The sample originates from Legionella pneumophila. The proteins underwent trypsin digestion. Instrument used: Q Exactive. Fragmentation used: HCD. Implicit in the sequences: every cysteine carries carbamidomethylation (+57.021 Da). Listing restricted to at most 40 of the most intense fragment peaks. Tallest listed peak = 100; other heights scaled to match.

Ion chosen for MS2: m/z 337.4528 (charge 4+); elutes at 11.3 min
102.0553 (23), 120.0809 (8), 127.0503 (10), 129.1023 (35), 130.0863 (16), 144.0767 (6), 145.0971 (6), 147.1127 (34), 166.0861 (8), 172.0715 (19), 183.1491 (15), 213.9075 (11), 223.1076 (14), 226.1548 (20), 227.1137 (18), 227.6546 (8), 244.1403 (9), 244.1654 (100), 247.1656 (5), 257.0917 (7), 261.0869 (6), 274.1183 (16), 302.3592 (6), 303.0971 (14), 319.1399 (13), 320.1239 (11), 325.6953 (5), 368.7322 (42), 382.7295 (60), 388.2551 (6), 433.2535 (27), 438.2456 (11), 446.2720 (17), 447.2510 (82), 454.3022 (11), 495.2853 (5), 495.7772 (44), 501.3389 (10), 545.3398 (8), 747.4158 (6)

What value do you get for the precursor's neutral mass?
The neutral mass is 1345.782 Da, from (m/z − 1.00728) × 4.

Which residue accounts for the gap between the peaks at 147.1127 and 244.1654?
The interval measures 97.0527 and matches proline (P), residue mass 97.0528.

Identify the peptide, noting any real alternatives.
SRPGRPIEPIPK - 99%

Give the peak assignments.
mz,ion
244.1654,y2
447.2510,b8^2+
382.7295,b7^2+
495.7772,b9^2+
129.1023,y1-H2O
147.1127,y1
102.0553,Imm-E
226.1548,y2-H2O
227.1137,b2-NH3
130.0863,y1-NH3
438.2456,b8-H2O^2+
454.3022,y4
244.1403,b2
227.6546,y4^2+